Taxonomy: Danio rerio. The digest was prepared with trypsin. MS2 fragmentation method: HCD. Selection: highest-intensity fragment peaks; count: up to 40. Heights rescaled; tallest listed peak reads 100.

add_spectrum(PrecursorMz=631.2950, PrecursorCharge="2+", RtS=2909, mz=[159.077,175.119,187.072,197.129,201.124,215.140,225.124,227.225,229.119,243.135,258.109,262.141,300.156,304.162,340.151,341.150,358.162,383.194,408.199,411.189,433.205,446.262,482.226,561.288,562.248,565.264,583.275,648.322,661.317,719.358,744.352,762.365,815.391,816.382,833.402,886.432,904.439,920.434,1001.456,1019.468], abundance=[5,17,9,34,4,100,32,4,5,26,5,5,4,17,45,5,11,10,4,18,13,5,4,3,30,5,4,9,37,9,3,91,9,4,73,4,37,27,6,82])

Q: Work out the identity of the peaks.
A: 175.12 y1 | 304.16 y2 | 433.21 y3 | 562.25 y4 | 661.32 y5 | 762.37 y6 | 833.40 y7 | 904.44 y8 | 1019.47 y9 | 243.14 b2 | 358.16 b3 | 744.35 y6-H2O | 815.39 y7-H2O | 816.38 y7-NH3 | 408.20 y7-H2O 2+ | 886.43 y8-H2O | 1001.46 y9-H2O | 225.12 b2-H2O | 340.15 b3-H2O | 411.19 b4-H2O | 482.23 b5-H2O | 583.28 b6-H2O | 215.14 a2 | 159.08 DA-CO internal | 187.07 DA internal | 201.12 TV internal | 229.12 LD internal | 258.11 DAA internal | 300.16 LDA internal

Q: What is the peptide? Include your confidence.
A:
* ELDAATVEEER [highly likely, 90%]

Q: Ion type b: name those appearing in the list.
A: b2 and b3.

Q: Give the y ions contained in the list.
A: y1, y2, y3, y4, y5, y6, y7, y8 and y9.

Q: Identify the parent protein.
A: Eukaryotic translation initiation factor 4 gamma 1-like isoform X1 (eif4g1b, A0AC58HE06), residues 928 to 938.